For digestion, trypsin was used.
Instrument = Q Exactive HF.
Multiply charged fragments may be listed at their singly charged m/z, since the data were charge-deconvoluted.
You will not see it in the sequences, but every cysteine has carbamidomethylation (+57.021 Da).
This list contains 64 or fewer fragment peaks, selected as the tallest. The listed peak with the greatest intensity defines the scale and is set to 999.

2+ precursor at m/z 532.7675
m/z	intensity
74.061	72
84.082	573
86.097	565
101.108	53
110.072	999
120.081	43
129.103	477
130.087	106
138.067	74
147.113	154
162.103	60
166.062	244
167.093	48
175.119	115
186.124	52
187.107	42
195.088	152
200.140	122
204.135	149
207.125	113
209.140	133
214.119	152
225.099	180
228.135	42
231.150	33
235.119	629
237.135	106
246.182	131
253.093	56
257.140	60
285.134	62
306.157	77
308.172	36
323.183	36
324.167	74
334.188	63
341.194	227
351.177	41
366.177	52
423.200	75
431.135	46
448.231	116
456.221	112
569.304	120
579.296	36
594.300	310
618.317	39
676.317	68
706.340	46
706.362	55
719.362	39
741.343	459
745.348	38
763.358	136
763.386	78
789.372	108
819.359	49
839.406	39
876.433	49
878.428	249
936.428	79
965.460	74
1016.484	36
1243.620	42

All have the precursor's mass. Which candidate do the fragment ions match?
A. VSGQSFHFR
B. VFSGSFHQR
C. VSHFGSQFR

Best fit: C

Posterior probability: 98%
Identified fragments: y1+ 175.119, y5+ 594.300, y7+ 878.428, y8+ 965.460, b2+ 187.107, b3+ 324.167, b3-H2O+ 306.157, imm(H) 110.072, imm(F) 120.081